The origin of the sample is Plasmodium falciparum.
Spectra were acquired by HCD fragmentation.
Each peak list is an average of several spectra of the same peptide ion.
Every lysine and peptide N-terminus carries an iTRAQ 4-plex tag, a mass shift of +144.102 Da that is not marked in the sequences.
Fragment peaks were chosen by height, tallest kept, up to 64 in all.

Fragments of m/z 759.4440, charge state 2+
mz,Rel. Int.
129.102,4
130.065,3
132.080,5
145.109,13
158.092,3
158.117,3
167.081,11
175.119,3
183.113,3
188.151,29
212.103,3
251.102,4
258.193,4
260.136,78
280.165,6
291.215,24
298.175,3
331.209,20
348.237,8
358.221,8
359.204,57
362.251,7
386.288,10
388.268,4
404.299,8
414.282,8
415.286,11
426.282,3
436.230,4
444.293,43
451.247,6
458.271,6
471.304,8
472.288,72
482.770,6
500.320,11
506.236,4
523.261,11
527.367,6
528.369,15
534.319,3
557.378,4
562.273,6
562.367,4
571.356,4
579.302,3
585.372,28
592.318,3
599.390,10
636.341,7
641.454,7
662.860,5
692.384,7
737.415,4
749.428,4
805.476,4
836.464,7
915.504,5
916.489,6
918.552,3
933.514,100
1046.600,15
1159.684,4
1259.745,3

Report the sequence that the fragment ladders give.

The neutral mass is 1516.873 Da for the 2+ precursor at m/z 759.4440.

Start at 19.018 (water plus a proton) and follow the y series from the C-terminus:
y1 175.119: +156.101 = R
y3 436.230: +261.111 = a gap (could be F + N, in either order)
y4 523.261: +87.031 = S
y5 636.341: +113.080 = L/I
y6 749.428: +113.087 = L/I
y7 836.464: +87.036 = S
y8 933.514: +97.050 = P
y9 1046.600: +113.086 = L/I
y10 1159.684: +113.084 = L/I
What is left from the last y ion to MH+: 358.20 = a gap (could be D + V, after taking off the terminal +144.10, in either order)

The b ions, taken from the N-terminus, build up from a proton (1.007):
b1 260.136: +259.129 = D with the terminal +144.10
b2 359.204: +99.068 = V
b3 472.288: +113.084 = L/I
b4 585.372: +113.084 = L/I

So far the sequence reads DVLLPSLLS{261.111}R, with masses in place of the unread parts. L is written for L/I.

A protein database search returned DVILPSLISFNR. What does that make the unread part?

- FN: calculated 261.111, observed 261.111
Whole peptide: calculated 1516.874 Da, measured 1516.873.

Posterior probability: 99%
Peaks accounted for: y8 (933.514), b1 (260.136), b3 (472.288), b2 (359.204), a3 (444.293), b4 (585.372), a2 (331.209), y9 (1046.600), whole tag (145.109), y4 (523.261), y7 (836.464), y5 (636.341), y8-NH3 (916.489), int LPS-H2O (280.165), y8-H2O (915.504), a4 (557.378), y6 (749.428), y3 (436.230), y4-NH3 (506.236), y10 (1159.684), int LPS (298.175), y1 (175.119), y1-NH3 (158.092)